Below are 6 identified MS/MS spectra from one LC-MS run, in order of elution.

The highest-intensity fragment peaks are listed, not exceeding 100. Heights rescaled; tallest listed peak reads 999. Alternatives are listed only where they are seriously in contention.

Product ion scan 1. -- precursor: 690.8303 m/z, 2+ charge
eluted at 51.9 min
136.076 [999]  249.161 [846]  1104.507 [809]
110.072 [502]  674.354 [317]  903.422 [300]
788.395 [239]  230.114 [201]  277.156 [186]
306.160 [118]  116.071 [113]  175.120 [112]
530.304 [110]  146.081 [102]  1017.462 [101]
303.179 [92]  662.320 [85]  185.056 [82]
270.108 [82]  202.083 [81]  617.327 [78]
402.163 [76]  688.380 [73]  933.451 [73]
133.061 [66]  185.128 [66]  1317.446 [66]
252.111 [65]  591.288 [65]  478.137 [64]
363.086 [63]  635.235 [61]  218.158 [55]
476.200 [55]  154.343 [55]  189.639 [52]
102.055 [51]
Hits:
- LYSNDNGSNLQR | very strong, 99%
Modified residues: none
Chemical formula: C56H89N19O22
Calculated mass: 1379.6430 Da
Stretches of unproven order: L1-Y2, N9-L10
Assigned peaks:
y(1) +R: 175.120
y(2) +Q: 303.179
y(4) +NL: 530.304
y(5) +S: 617.327
y(6) +G: 674.354
y(7) +N: 788.395
y(8) +D: 903.422
y(9) +N: 1017.462
y(10) +S: 1104.507
b(2) +LY: 277.156
a(2): 249.161
SN internal: 202.083
Y immonium: 136.076

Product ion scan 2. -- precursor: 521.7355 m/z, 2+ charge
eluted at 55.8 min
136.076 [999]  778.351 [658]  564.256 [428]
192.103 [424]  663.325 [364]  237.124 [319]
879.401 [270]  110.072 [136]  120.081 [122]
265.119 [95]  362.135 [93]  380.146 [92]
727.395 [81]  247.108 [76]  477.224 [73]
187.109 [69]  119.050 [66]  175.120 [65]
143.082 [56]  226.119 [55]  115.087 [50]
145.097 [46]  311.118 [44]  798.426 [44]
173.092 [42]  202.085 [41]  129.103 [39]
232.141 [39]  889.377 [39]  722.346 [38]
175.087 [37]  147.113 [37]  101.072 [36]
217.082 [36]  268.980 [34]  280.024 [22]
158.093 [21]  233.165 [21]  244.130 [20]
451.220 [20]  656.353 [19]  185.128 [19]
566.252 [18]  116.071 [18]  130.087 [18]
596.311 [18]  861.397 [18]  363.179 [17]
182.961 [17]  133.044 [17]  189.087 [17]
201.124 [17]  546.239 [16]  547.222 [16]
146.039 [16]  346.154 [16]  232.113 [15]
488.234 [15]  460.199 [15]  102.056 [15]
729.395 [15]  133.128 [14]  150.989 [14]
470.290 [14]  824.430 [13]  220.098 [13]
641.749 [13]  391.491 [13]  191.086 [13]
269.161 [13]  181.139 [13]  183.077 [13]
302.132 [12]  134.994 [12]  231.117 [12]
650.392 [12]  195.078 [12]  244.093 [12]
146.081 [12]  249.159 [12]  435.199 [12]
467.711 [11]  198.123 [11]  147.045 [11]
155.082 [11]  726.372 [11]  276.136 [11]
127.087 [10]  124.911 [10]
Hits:
- YTDVSNMGR | very strong, 99%
Modified residues: none
Chemical formula: C42H67N13O16S
Calculated mass: 1041.4549 Da
Stretches of unproven order: none
Assigned peaks:
y(1) +R: 175.120
y(2) +G: 232.141
y(3) +M: 363.179
y(4) +N: 477.224
y(5) +S: 564.256
y(6) +V: 663.325
y(7) +D: 778.351
y(8) +T: 879.401
b(2) +YT: 265.119
b(3) +D: 380.146
b(5) +VS: 566.252
y(1)-NH3: 158.093
y(3)-NH3: 346.154
y(4)-NH3: 460.199
y(8)-H2O: 861.397
b(2)-H2O: 247.108
b(3)-H2O: 362.135
a(2): 237.124
VS internal: 187.109
TD-CO internal: 189.087
TD internal: 217.082
Y immonium: 136.076

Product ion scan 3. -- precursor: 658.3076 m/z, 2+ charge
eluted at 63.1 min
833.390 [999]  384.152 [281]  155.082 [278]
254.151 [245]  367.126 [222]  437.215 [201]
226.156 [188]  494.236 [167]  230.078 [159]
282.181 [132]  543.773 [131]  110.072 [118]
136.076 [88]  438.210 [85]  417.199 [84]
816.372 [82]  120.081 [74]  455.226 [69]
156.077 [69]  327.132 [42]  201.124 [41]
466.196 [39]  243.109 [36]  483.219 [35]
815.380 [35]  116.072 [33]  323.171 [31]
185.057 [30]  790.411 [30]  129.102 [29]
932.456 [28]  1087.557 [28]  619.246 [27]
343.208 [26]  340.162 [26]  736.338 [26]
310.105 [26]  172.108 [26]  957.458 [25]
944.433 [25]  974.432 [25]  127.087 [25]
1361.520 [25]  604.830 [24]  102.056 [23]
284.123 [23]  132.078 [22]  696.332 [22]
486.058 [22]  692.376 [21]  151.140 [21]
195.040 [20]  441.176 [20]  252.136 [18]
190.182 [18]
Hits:
- DNPGVPGNAGPPSH | very strong, 99%
Modified residues: none
Chemical formula: C55H82N18O20
Calculated mass: 1314.5953 Da
Stretches of unproven order: D1-N2, G7-A9
Assigned peaks:
y(1) +H: 156.077
y(2) +S: 243.109
y(3) +P: 340.162
y(4) +P: 437.215
y(5) +G: 494.236
y(8) +GNA: 736.338
y(9) +P: 833.390
y(9) 2+: 417.199
y(10) +V: 932.456
y(12) 2+ +PG: 543.773
b(2) +DN: 230.078
b(3) +P: 327.132
b(4) +G: 384.152
b(5) +V: 483.219
y(9)-H2O: 815.380
y(9)-NH3: 816.372
b(3)-NH3: 310.105
b(4)-NH3: 367.126
b(5)-NH3: 466.196
a(5): 455.226
PG-CO internal: 127.087
PG internal: 155.082
GPP internal: 252.136
PGV internal: 254.151
AGPP internal: 323.171
H immonium: 110.072

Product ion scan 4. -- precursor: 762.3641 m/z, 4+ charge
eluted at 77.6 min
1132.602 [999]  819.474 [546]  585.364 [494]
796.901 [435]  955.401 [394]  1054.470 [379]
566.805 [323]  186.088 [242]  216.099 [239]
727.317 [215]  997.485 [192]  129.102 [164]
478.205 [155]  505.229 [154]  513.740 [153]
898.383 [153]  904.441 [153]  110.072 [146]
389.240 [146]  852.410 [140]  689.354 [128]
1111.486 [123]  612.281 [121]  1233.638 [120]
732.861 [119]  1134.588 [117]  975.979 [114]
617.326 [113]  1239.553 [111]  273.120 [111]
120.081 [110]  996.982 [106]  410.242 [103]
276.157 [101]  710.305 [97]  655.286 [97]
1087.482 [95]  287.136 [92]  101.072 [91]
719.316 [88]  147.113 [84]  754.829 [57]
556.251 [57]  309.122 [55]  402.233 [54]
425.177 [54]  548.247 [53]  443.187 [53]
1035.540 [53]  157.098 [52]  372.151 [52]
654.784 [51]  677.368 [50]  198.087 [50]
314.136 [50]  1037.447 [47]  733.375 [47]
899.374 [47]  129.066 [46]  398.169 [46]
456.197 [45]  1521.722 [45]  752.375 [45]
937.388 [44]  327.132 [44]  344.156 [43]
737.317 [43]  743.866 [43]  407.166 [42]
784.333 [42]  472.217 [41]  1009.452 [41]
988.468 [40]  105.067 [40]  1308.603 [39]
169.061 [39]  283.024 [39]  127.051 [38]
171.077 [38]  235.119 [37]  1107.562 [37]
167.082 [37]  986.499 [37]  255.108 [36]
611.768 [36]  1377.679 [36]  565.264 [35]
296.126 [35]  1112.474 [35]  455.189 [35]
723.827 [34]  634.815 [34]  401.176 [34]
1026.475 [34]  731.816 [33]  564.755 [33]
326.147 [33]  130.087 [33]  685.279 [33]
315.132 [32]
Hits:
- FGHNGVDGNGVGQSQAGSGSTPSEPHPVLEK | very strong, 99%
Modified residues: none
Chemical formula: C128H196N40O47
Calculated mass: 3045.4177 Da
Stretches of unproven order: F1-N4, G5-V6, S14-Q15, A16-G17, G19-S20, S23-E24, P25-H26, P27-V28
Assigned peaks:
y(1) +K: 147.113
y(2) +E: 276.157
y(3) +L: 389.240
y(5) +PV: 585.364
y(7) +PH: 819.474
y(7) 2+: 410.242
y(9) +SE: 1035.540
y(10) +P: 1132.602
y(10) 2+: 566.805
y(11) +T: 1233.638
y(11) 2+: 617.326
y(13) +GS: 1377.679
y(13) 2+: 689.354
y(14) 2+ +S: 732.861
y(16) 2+ +AG: 796.901
y(18) 2+ +SQ: 904.441
y(20) 2+ +GQ: 996.982
b(4): 456.197
b(6) +GV: 612.281
b(7) +D: 727.317
b(8) +G: 784.333
b(9) +N: 898.383
b(10) +G: 955.401
b(10) 2+: 478.205
b(11) +V: 1054.470
b(12) +G: 1111.486
b(12) 2+: 556.251
b(13) +Q: 1239.553
y(1)-H2O: 129.102
y(1)-NH3: 130.087
y(15)-H2O 2+: 752.375
y(17)-NH3 2+: 852.410
y(20)-NH3 2+: 988.468
b(10)-H2O: 937.388
b(11)-NH3: 1037.447
b(13)-NH3 2+: 611.768
b(14)-H2O 2+: 654.784
b(14)-NH3 2+: 655.286
b(15)-NH3 2+: 719.316
b(16)-NH3 2+: 754.829
a(11): 1026.475
AG internal: 129.066
GV internal: 157.098
GQ internal: 186.088
QS-H2O internal: 198.087
QS internal: 216.099
PH internal: 235.119
GQS-H2O internal: 255.108
GQS internal: 273.120
SQA internal: 287.136
PSE-H2O internal: 296.126
PSE internal: 314.136
QSQ-H2O internal: 326.147
QSQ internal: 344.156
GQSQ internal: 401.176
PSEPH internal: 548.247
Q immonium: 101.072
H immonium: 110.072
F immonium: 120.081
y(20) 2+ isotope: 997.485

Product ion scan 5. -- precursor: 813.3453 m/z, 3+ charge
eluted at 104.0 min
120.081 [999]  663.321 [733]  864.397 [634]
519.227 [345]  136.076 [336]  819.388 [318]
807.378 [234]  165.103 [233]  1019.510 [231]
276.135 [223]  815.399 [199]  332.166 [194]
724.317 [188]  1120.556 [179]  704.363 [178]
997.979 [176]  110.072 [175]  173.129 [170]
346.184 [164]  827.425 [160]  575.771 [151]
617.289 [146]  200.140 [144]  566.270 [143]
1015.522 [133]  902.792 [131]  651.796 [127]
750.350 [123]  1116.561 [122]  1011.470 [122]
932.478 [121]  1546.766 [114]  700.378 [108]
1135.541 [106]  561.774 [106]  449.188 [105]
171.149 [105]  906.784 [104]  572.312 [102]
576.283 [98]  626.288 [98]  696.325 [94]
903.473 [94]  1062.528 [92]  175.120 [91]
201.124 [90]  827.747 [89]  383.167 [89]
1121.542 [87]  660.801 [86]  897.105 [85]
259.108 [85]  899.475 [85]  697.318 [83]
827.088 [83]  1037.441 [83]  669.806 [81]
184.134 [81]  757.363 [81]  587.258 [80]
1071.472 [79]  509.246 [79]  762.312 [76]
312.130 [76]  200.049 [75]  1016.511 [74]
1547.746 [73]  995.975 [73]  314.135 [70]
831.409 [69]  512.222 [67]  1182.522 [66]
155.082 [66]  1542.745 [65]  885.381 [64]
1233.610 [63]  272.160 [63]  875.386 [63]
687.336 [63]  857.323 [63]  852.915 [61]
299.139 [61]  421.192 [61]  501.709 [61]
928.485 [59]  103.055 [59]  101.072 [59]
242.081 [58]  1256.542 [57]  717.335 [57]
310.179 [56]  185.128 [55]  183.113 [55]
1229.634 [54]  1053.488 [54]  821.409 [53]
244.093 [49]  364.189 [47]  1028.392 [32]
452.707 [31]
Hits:
- FGDGYNGYGGGPGGGNFGGSPGYGGGR | strong, 90%
Modified residues: none
Chemical formula: C106H140N32O36
Calculated mass: 2437.0108 Da
Stretches of unproven order: F1-G11, P12-G14, G15-N16
Assigned peaks:
y(1) +R: 175.120
y(4) +GGG: 346.184
y(5) +Y: 509.246
y(6) +G: 566.270
y(7) +P: 663.321
y(7) 2+: 332.166
y(8) +S: 750.350
y(9) +G: 807.378
y(10) +G: 864.397
y(11) +F: 1011.470
y(13) +GN: 1182.522
y(16) 2+ +PGG: 697.318
b(8)-NH3: 857.323
PGGGN internal: 383.167
F immonium: 120.081
Y immonium: 136.076

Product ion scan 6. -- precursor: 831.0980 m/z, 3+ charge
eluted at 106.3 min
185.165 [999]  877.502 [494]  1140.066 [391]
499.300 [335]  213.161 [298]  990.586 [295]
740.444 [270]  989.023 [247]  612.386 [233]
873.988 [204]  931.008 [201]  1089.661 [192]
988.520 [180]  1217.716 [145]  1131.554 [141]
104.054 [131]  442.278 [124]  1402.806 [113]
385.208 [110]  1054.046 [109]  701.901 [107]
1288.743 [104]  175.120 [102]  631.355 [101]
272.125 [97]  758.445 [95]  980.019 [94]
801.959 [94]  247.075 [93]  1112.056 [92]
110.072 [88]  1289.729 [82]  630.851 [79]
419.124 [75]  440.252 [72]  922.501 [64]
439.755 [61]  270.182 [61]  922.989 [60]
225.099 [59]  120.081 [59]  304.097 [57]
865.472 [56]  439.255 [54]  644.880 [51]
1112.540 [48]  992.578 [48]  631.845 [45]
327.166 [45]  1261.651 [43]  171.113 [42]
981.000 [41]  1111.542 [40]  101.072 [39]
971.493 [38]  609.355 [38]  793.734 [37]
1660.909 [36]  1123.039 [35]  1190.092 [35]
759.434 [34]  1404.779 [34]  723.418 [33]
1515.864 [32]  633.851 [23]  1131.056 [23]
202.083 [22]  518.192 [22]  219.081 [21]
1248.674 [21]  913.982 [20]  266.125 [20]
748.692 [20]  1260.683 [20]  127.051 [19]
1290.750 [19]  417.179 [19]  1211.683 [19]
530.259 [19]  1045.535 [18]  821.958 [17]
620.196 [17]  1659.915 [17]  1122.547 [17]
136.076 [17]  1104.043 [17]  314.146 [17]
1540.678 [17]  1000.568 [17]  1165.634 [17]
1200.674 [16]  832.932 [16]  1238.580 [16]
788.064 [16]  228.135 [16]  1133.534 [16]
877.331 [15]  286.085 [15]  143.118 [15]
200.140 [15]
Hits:
- LVGDMDNSGSLNAQVIHQLGPGLR | very strong, 99%
Modified residues: none
Chemical formula: C105H175N33O35S
Calculated mass: 2490.2649 Da
Stretches of unproven order: L1-V2, P21-L23
Assigned peaks:
y(1) +R: 175.120
y(4) +PGL: 442.278
y(5) +G: 499.300
y(6) +L: 612.386
y(7) +Q: 740.444
y(8) +H: 877.502
y(8) 2+: 439.255
y(9) +I: 990.586
y(10) +V: 1089.661
y(11) +Q: 1217.716
y(11) 2+: 609.355
y(12) +A: 1288.743
y(12) 2+: 644.880
y(13) +N: 1402.806
y(13) 2+: 701.901
y(14) +L: 1515.864
y(14) 2+: 758.445
y(15) 2+ +S: 801.959
y(16) +G: 1659.915
y(17) 2+ +S: 873.988
y(18) 2+ +N: 931.008
y(19) 2+ +D: 988.520
y(20) 2+ +M: 1054.046
y(22) 2+ +GD: 1140.066
b(2) +LV: 213.161
b(3) +G: 270.182
b(4) +D: 385.208
y(7)-NH3: 723.418
y(16)-NH3 2+: 821.958
y(17)-NH3 2+: 865.472
y(18)-NH3 2+: 922.501
y(19)-NH3 2+: 980.019
y(20)-NH3 2+: 1045.535
y(22)-H2O 2+: 1131.056
y(22)-NH3 2+: 1131.554
a(2): 185.165
LG-CO internal: 143.118
LG internal: 171.113
LN-CO internal: 200.140
NS internal: 202.083
DM-CO internal: 219.081
LN internal: 228.135
DM internal: 247.075
HQ internal: 266.125
VGD internal: 272.125
GDM internal: 304.097
NAQ internal: 314.146
GDMD internal: 419.124
Q immonium: 101.072
M immonium: 104.054
H immonium: 110.072
y(8) 2+ isotope: 439.755
y(19) 2+ isotope: 989.023

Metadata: The sample is from Homo sapiens. Subcellular fractionation (cytosol, nucleus, chromatin); SILAC light/medium/heavy mixed 1:1:1; methanol/chloroform precipitation; Lys-C/trypsin digestion; peptide fractionation into 12 fractions; EASY nLC-II C18 100 min gradient; Q Exactive top-10 HCD DDA. The sample: material: cultured cells; method: SILAC triplex (light, medium, heavy), Q Exactive HCD DDA; mixed cell types: embryonic stem cells, embryonic stem cell-derived MSC, bone marrow-derived MSC; extract: chromatin-bound protein fraction; fraction: 4. How were the ions fragmented? By HCD.